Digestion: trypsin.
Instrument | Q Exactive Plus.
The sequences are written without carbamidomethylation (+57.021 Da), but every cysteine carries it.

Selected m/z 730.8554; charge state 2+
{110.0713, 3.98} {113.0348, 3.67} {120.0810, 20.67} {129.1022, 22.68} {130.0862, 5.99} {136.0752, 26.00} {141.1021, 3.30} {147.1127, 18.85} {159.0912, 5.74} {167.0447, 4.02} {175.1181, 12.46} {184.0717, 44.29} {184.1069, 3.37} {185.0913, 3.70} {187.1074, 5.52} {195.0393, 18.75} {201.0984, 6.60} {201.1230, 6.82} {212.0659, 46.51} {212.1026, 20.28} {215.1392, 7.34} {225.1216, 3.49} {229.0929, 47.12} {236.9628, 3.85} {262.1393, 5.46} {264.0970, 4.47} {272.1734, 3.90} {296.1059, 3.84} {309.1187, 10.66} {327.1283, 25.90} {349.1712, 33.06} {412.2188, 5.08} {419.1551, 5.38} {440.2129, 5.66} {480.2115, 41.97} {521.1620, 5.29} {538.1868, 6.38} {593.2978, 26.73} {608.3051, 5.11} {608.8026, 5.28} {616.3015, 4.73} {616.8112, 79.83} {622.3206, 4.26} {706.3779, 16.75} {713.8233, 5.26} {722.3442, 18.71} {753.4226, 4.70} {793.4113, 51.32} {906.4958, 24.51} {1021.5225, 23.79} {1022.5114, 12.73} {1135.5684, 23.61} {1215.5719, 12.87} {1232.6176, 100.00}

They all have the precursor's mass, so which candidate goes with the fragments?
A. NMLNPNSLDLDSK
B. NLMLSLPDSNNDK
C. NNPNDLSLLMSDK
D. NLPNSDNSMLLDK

C; NNPNDLSLLMSDK. Matched b and y ions per candidate: 3 for A, 2 for B, 13 for C and 3 for D.

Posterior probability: 0.99
Labelled peaks: 129.1022 y1-H2O; 130.0862 y1-NH3; 147.1127 y1; 184.1069 internal NP-CO; 201.0984 a2; 201.1230 internal LS; 212.0659 b2-NH3; 212.1026 internal NP; 229.0929 b2; 262.1393 y2; 309.1187 b3-NH3; 327.1283 internal PND; 349.1712 y3; 440.2129 internal PNDL; 480.2115 y4; 538.1868 b5-NH3; 593.2978 y5; 608.3051 y11-NH3++; 608.8026 y11-NH3++ iso1; 616.8112 y11++; 706.3779 y6; 722.3442 prec-NH3++; 793.4113 y7; 906.4958 y8; 1021.5225 y9; 1135.5684 y10; 1232.6176 y11